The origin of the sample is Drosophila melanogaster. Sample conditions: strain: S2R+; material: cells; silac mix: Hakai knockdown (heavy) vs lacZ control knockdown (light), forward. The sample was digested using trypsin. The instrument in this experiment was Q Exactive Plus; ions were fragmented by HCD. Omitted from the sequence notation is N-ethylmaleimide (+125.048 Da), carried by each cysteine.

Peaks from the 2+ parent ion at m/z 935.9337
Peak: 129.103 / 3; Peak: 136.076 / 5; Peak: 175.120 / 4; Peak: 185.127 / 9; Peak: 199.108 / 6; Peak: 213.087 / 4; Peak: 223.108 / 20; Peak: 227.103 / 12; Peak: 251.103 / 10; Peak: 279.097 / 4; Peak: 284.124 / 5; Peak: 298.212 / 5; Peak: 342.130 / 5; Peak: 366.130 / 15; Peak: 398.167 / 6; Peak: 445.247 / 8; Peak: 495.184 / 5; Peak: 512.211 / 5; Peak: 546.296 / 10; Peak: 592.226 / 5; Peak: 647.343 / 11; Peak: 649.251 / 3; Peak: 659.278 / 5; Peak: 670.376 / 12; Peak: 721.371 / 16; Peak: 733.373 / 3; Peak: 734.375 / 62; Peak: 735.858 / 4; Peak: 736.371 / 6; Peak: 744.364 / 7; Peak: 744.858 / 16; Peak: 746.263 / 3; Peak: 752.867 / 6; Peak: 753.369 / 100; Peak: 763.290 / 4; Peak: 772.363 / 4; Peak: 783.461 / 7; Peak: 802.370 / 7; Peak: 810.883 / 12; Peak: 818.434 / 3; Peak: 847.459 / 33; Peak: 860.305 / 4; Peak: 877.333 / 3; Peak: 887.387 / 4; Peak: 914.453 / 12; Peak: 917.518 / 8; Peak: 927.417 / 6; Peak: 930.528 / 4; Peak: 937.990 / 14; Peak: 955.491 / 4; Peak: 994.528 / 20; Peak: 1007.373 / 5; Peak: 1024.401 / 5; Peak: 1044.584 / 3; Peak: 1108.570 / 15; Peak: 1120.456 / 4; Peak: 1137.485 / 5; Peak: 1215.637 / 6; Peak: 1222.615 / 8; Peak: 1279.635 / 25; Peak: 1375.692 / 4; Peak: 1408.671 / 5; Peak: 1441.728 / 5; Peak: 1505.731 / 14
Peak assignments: y1 at 185.127, y2 at 298.212, y3 at 445.247, y4 at 546.296, y5 at 647.343, y6 at 734.375, y7 at 847.459, y8 at 994.528, y9 at 1108.570, y10 at 1222.615, y11 at 1279.635, y12 at 1408.671, y13 at 1505.731, y13²⁺ at 753.369, y14²⁺ at 810.883, b2 at 251.103, b3 at 366.130, b5 at 592.226, b6 at 649.251, b7 at 763.290, b8 at 877.333, b9 at 1024.401, b10 at 1137.485, y6-CH4SO at 670.376, y7-CH4SO at 783.461, y8-CH4SO at 930.528, y11-CH4SO at 1215.637, y13-CH4SO at 1441.728, y13-CH4SO²⁺ at 721.371, y13-H2O²⁺ at 744.364, y13-NH3²⁺ at 744.858, y14-NH3²⁺ at 802.370, b7-NH3 at 746.263, b8-NH3 at 860.305, b9-NH3 at 1007.373, b10-NH3 at 1120.456, a2 at 223.108, p-NH3²⁺ at 927.417, internal PE-CO at 199.108, internal DP at 213.087, internal PE at 227.103, internal YD at 279.097, internal PEG at 284.124, internal DPE at 342.130, internal PEGN at 398.167, internal PEGNN at 512.211, internal PEGNNF at 659.278, immonium Y at 136.076
Putative peptide: SYDPEGNNFISTTM(+15.99)LR(+10.01) [very strong, 99%]
Formula: C73[13C]6H121N17[15N]4O29S
Error: +4.6 ppm
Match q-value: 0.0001
Neutral mass: 1869.853 Da
Order taken from the database: S1-Y2